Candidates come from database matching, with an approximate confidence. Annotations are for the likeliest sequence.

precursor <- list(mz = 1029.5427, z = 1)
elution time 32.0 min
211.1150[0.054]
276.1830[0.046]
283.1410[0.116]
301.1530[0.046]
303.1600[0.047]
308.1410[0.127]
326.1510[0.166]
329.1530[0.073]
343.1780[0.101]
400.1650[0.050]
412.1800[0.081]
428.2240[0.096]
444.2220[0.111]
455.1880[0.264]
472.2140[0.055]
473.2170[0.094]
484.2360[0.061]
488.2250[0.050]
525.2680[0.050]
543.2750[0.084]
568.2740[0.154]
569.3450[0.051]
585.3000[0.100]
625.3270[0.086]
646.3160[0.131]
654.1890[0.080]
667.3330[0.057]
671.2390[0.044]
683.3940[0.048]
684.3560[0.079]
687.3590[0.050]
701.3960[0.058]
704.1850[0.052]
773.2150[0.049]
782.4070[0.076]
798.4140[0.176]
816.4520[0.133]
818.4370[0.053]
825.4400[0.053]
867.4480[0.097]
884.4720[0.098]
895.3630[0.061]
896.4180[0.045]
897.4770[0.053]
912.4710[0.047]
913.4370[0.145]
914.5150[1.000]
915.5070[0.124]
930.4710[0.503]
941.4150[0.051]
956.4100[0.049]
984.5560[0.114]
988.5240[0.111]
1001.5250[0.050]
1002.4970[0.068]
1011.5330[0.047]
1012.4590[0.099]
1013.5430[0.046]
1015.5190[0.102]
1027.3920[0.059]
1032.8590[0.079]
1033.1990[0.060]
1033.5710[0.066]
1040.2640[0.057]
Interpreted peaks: 687.3590 y6; 914.5150 y8 +AR; 343.1780 b3 +DAR; 472.2140 b4 +E; 585.3000 b5 +I; 684.3560 b6 +V; 798.4140 b7 +N; 912.4710 b8 +N; 428.2240 y4-NH3; 825.4400 y7-H2O; 897.4770 y8-NH3; 455.1880 b4-NH3; 568.2740 b5-NH3; 667.3330 b6-NH3; 444.2220 a4; 884.4720 a8; 1011.5330 parent-H2O; 915.5070 y8 M+1
Plausible peptides:
1. DAREIVNNV (99%)
Modified residues: none
Monoisotopic mass: 1028.5251 Da
Mass error: +10.1 ppm
Share of listed intensity explained: 41%
Backbone bonds with an ion: 7 of 8
Taxon: Homo sapiens

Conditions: Sample organism: Homo sapiens. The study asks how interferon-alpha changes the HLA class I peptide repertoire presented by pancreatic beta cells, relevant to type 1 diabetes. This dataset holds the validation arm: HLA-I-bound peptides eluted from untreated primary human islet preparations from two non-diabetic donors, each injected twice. Sample conditions: material: pancreatic islets; clinical group: non-diabetic donor; treatment: none (untreated); extract: HLA class I-bound peptides (W6/32 immunoprecipitation). No protease was used to prepare these peptides. Spectra were acquired on timsTOF SCP.